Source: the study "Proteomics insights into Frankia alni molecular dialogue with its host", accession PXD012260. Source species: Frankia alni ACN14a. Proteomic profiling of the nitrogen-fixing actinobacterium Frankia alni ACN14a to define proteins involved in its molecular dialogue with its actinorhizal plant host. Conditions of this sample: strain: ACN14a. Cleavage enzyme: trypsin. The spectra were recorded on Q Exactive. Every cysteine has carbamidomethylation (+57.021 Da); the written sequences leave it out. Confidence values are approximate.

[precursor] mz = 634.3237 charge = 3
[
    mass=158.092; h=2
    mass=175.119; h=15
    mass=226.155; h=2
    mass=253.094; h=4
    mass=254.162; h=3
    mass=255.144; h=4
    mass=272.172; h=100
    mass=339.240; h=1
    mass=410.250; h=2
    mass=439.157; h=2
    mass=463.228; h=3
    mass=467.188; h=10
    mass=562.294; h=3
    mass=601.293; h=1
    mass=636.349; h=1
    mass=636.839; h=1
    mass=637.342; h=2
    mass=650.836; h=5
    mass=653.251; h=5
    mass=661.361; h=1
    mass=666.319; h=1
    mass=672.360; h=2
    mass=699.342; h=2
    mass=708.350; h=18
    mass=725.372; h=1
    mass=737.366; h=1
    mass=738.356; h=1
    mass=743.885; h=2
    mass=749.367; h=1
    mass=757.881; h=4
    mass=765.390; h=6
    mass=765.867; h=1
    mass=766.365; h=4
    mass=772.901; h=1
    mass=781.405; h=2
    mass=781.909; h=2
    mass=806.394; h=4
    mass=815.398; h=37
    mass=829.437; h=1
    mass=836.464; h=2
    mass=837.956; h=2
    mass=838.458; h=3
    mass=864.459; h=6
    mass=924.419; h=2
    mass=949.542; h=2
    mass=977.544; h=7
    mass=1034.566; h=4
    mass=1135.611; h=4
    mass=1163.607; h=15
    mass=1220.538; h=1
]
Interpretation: VGPRPEEVLGEHDVDPR
ID confidence: 99%
Other contenders: nothing close
Mods: none
Formula: C81H129N25O28
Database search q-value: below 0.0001
Protein match: Amidohydrolase (FRAAL0327, Q0RTU5)
Species: Frankia alni
Residues whose order the peaks leave open: V1-R4, P5-E6
Fragment matches: 272.17 is y2; 815.40 is b15^2; 708.35 is b13^2; 175.12 is y1; 1163.61 is b11; 467.19 is int HDVD; 977.54 is b9; 864.46 is b8; 765.39 is b7; 650.84 is b12^2; 806.39 is b15-18^2; 1034.57 is b10; 255.14 is y2-17; 253.09 is int HD; 1135.61 is a11; 757.88 is b14^2; 254.16 is y2-18; 949.54 is a9; 439.16 is int GEHD; 226.16 is a3; 158.09 is y1-17; 924.42 is y8; 836.46 is a8; 699.34 is b13-18^2; 410.25 is b4; 636.35 is b6; 738.36 is y6; 601.29 is y5; 749.37 is b14-17^2